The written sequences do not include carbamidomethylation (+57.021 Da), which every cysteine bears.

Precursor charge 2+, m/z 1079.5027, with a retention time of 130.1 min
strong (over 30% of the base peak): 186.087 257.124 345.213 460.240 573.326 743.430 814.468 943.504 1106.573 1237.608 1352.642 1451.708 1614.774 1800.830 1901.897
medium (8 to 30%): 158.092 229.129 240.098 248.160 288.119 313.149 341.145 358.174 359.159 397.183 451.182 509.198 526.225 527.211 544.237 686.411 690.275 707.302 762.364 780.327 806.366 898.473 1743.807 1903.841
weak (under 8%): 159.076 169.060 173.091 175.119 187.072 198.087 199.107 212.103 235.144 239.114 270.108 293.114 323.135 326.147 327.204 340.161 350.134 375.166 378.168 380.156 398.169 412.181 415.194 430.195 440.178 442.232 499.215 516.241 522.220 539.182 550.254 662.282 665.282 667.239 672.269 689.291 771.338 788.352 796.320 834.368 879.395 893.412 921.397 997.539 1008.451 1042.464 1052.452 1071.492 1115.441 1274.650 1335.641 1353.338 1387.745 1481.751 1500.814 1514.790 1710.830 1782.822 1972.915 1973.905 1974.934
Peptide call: NAATGEYVDMYEAGIIDPTK, 0.99
Precursor mass error: -1.3 ppm | Explained intensity: 81% | Bonds covered: 17 of 19 | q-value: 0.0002 | Precursor neutral mass: 2156.991 Da | Order not shown by the fragments: N1-A2, T19-K20
Ion assignments:
  1352.642 y12
  345.213 y3
  186.087 b2
  1451.708 y13
  1614.774 y14
  1106.573 y10
  257.124 b3
  460.240 y4
  1800.830 y16
  743.430 y7
  814.468 y8
  1237.608 y11
  943.504 y9
  573.326 y5
  1901.897 y17
  158.092 a2
  358.174 b4
  544.237 b6
  527.211 b6-NH3
  288.119 internal TGE
  690.275 b7-NH3
  526.225 b6-H2O
  341.145 b4-NH3
  1743.807 y15
  240.098 b3-NH3
  707.302 b7
  451.182 internal TGEY
  229.129 a3
  686.411 y6
  248.160 y2
  397.183 b5-H2O
  359.159 internal ATGE
  806.366 b8
  239.114 b3-H2O
  689.291 b7-H2O
  169.060 b2-NH3
  415.194 b5
  1973.905 y18 isotope
  350.134 internal GEY
  788.352 b8-H2O
  173.091 internal AT
  398.169 b5-NH3
  340.161 b4-H2O
  921.397 b9
  327.204 y3-H2O
  378.168 internal YVD
  442.232 y4-H2O
  187.072 internal GE
  270.108 internal TGE-H2O
  293.114 internal EY
  516.241 a6
  539.182 internal DMYE
  159.076 internal TG
  1782.822 y16-H2O
  1972.915 y18
  199.107 internal PT

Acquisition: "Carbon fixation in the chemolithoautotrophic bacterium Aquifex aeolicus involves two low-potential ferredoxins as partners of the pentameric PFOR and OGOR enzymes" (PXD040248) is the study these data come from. Sample origin: Aquifex aeolicus. Conditions of this sample: strain: VF5; material: cells; medium: SME mineral medium with thiosulfate under H2/CO2; time: late exponential phase; extract: total protein extract (5% SDS), S-Trap digestion. Digestion protease: trypsin. Fragment spectra were generated by HCD and measured on Q Exactive.